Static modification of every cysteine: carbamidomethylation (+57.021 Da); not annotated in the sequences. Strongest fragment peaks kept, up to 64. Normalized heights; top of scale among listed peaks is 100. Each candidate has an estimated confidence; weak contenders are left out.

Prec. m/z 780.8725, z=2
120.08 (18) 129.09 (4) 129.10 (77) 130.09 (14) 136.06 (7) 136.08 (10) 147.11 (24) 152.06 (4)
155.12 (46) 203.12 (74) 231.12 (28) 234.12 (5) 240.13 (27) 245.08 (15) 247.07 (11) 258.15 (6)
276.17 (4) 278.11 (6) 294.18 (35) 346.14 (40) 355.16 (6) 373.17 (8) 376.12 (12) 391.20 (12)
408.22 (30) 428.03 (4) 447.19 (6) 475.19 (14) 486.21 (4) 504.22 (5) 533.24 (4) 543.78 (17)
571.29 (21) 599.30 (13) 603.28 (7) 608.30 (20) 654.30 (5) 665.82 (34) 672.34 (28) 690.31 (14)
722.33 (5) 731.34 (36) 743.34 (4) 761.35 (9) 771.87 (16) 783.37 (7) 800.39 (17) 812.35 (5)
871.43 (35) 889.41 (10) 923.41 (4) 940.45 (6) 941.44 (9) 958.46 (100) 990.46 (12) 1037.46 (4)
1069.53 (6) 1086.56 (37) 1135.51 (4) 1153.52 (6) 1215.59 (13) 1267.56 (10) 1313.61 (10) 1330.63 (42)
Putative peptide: VMDEKSAQTYNFK (0.99)
Elemental formula: C68H105N17O23S
Precursor error: +0.9 ppm
Intensity explained: 91%
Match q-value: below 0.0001
Assignments:
- imm F, 120.08
- y1-18, 129.10
- y1-17, 130.09
- imm Y, 136.08
- y1, 147.11
- a2, 203.12
- b2, 231.12
- int. EK-18, 240.13
- int. DE, 245.08
- int. MD, 247.07
- int. EK, 258.15
- y2-18, 276.17
- int. YN, 278.11
- y2, 294.18
- b3, 346.14
- int. DEK-18, 355.16
- int. DEK, 373.17
- int. MDE, 376.12
- y3-17, 391.20
- y3, 408.22
- a4, 447.19
- b4, 475.19
- int. MDEK, 504.22
- y9^2+, 543.78
- y4, 571.29
- y10-18^2+, 599.30
- b5, 603.28
- y10^2+, 608.30
- y11^2+, 665.82
- y5, 672.34
- b6, 690.31
- y12-18^2+, 722.33
- y12^2+, 731.34
- b7-18, 743.34
- b7, 761.35
- p-18^2+, 771.87
- y6-17, 783.37
- y6, 800.39
- y7, 871.43
- b8, 889.41
- y8-18, 940.45
- y8-17, 941.44
- y8, 958.46
- b9, 990.46
- y9-17, 1069.53
- y9, 1086.56
- b10-18, 1135.51
- b10, 1153.52
- y10, 1215.59
- b11, 1267.56
- y11-17, 1313.61
- y11, 1330.63

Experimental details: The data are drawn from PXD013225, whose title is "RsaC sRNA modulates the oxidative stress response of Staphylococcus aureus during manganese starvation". The biological material was derived from Staphylococcus aureus. Sample details: material: cytoplasmic proteins; method: label-free nanoLC-MS/MS. Digestion protease: trypsin.